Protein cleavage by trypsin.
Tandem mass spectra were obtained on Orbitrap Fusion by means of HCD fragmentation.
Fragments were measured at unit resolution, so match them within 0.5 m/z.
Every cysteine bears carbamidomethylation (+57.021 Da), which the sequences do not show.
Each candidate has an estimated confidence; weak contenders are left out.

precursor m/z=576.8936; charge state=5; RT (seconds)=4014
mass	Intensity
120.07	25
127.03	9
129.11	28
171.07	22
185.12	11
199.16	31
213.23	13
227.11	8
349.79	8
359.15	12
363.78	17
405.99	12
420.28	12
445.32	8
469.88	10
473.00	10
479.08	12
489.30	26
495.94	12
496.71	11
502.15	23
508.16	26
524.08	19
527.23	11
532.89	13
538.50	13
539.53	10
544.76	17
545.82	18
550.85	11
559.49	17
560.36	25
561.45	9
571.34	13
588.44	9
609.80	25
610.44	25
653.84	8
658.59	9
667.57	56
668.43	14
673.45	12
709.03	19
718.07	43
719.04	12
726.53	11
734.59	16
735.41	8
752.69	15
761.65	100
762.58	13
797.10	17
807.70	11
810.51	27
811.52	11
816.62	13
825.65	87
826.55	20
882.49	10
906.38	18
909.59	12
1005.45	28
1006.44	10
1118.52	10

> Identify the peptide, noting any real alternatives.
DDFADRDAVLIGASTDTAHVHLAWRK
Probability correct: 99%

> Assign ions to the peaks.
imm(F) 120.07 | y1-H2O 129.11 | y6^2+ 405.99 | y3 489.30 | y4 560.36 | y4 13C 561.45 | y11^2+ 667.57 | y5 673.45 | y12^2+ 718.07 | y13^2+ 761.65 | y14^2+ 797.10 | y6 810.51 | y6 13C 811.52 | y15^2+ 825.65 | b8 906.38 | y7 909.59 | b9 1005.45 | b9 13C 1006.44 | b10 1118.52

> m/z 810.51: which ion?
What appears at m/z 810.51 is y6, namely the last 6 residues (HLAWRK), charge 1+.

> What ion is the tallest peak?
m/z: 761.65 | Ion: y13^2+ | Description: the last 13 residues (STDTAHVHLAWRK), charge 2+

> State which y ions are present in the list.
y3, y4, y5, y6, y7, y11, y12, y13, y14 and y15.

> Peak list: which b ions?
b8, b9 and b10.